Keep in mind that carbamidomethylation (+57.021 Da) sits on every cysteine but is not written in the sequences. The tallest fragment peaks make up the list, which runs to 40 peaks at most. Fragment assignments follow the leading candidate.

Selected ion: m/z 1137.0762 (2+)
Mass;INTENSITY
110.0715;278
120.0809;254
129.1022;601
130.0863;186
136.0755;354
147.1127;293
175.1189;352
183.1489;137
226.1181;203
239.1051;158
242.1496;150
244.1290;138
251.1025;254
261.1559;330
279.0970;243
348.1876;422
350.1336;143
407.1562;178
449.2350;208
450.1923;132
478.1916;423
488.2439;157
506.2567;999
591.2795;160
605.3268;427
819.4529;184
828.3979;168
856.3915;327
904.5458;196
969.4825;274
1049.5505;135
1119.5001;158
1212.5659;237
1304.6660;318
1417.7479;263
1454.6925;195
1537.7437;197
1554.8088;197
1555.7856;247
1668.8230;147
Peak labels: 506.2567 = y5+, 129.1022 = y1-H2O+, 605.3268 = y6+, 478.1916 = b5+, 348.1876 = y3+, 136.0755 = imm Y, 261.1559 = y2+, 856.3915 = b8+, 1304.6660 = y12+, 147.1127 = y1+, 110.0715 = imm H, 969.4825 = b9+, 1417.7479 = y13+, 251.1025 = a2+, 279.0970 = b2+, 1212.5659 = b11+, 449.2350 = y4+, 1537.7437 = b14-H2O+, 1554.8088 = y14+, 1454.6925 = b13+, 130.0863 = y1-NH3+, 819.4529 = y8+, 407.1562 = b4+, 828.3979 = a8+, 591.2795 = b6+, 488.2439 = y5-H2O+, 242.1496 = int(LQ), 1668.8230 = b15+, 350.1336 = b3+, 244.1290 = y2-NH3+
First choice: DYAGALQHLNELETLVGTSNK [firm]
PTMs: none; Neutral mass: 2272.138 Da; Residues whose order the peaks leave open: D1-Y2, N10-E11, L12-E13, T14-L15

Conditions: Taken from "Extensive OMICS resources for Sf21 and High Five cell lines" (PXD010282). The study covers Spodoptera frugiperda and Trichoplusia ni. enzyme=trypsin. Where isotope peaks gave a fragment's charge, it was converted to its singly charged m/z.